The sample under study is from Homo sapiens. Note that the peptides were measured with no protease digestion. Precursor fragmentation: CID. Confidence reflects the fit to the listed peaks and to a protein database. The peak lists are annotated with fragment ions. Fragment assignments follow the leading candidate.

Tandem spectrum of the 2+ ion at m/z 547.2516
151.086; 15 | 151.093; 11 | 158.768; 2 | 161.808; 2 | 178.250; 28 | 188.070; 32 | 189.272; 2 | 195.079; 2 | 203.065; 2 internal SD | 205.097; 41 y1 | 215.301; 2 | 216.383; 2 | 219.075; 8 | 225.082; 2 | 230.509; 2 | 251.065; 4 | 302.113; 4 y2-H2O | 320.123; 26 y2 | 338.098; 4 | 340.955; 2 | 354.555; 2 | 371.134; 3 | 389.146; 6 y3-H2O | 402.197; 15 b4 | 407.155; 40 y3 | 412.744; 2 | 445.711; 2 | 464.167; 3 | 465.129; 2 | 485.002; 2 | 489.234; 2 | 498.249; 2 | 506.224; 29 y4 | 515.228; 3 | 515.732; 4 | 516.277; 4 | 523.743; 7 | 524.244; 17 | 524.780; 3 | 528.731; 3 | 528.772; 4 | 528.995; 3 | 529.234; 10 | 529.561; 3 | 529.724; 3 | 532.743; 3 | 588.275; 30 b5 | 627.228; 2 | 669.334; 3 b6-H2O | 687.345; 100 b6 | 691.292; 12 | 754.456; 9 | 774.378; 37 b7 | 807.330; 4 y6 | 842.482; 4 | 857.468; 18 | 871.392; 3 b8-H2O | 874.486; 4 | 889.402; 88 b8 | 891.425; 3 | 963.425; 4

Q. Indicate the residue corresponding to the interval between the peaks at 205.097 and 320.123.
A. Between the peaks lies a gap of 115.026, matching aspartate (D), for which the residue mass is 115.027.

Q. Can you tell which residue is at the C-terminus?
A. W, that is, tryptophan.

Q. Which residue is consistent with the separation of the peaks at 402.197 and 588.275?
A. gap=186.078; residue=tryptophan (W); residue mass=186.079

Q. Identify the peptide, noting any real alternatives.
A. KSADWVSDW [99%]

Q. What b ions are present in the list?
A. b4, b5, b6, b7 and b8.

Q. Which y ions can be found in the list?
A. y1, y2, y3, y4 and y6.

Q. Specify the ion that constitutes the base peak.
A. At m/z 687.345 the ion is b6, which denotes the first 6 residues (KSADWV), charge 1+.

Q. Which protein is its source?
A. BCL2/adenovirus E1B 19 kDa protein-interacting protein 3-like (BNIP3L, O60238), residues 136 to 144.